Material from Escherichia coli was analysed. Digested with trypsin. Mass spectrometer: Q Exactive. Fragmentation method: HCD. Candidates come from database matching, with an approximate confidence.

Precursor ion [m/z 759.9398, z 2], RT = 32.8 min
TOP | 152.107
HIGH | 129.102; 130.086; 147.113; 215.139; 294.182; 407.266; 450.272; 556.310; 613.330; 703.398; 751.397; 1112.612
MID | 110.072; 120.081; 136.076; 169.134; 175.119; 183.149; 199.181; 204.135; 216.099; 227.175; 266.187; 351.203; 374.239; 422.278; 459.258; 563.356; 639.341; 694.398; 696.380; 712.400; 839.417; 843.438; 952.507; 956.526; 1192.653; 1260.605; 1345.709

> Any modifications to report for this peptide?
Affirmative: crotonylation on K3.

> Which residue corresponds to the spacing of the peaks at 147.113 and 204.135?
Here the gap is 57.022, a match for glycine (G) with its residue mass of 57.021.

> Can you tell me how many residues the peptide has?
The peptide is 15 residues long.

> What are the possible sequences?
* IPK[Crotonyl]GVLMVGPPGTGK, firm, 99%

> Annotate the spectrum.
129.102  y1-H2O
130.086  y1-NH3
147.113  y1
183.149  a2
204.135  y2
216.099  int(GTG)
266.187  int(PK[Crotonyl]-CO)
294.182  int(PK[Crotonyl])
351.203  int(PK[Crotonyl]G)
407.266  b3
450.272  int(PK[Crotonyl]GV)
459.258  y5
556.310  y6
563.356  b5
613.330  y7
694.398  int(PK[Crotonyl]GVLM)
703.398  y14^2+
712.400  y8
843.438  y9
956.526  y10
1112.612  y12

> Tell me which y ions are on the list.
y1, y2, y5, y6, y7, y8, y9, y10, y12 and y14.

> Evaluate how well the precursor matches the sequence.
Computed m/z 759.9393, giving +0.7 ppm error.

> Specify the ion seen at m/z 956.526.
The peak at m/z 956.526 comes from y10, that is, the last 10 residues (LMVGPPGTGK), charge 1+.

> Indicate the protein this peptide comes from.
ATP-dependent zinc metalloprotease FtsH (ftsH, Q8X9L0), residues 184 to 198.